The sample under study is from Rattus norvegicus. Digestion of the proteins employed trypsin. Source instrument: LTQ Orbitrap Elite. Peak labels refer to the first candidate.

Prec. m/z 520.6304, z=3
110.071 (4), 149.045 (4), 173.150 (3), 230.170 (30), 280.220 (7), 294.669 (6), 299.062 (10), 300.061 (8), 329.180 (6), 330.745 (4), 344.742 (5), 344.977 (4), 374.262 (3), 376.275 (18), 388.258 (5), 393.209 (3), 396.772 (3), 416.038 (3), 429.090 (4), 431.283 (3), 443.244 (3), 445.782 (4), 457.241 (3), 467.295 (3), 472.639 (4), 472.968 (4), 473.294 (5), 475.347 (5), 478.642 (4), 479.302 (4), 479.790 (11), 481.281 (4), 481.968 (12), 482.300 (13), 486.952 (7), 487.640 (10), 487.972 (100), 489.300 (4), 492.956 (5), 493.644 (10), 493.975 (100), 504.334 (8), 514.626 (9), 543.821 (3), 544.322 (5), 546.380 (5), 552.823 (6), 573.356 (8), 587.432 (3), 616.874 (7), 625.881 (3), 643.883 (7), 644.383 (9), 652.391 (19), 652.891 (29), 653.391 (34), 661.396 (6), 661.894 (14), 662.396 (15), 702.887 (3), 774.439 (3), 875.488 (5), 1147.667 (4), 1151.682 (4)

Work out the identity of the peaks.
230.170	whole tag
344.742	b2++
376.275	y1
388.258	b3++
479.790	b5-H3PO4++
487.972	precursor-H3PO4+++
504.334	y2
514.626	precursor-H2O+++
543.821	b6-H3PO4++
573.356	y3-H3PO4
587.432	b1
774.439	y5-H3PO4

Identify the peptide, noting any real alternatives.
[TMT6plex]-K[TMT6plex]TSNS[Phospho]QK[TMT6plex] - high, 98%

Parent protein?
Serine/threonine-protein kinase PAK 1 (Pak1, P35465), residues 135 to 141.

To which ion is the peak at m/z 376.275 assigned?
The ion y1 accounts for m/z 376.275: the last residue (K), charge 1+.

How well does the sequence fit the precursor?
m/z calculated: 520.6302. Resulting error: +0.3 ppm.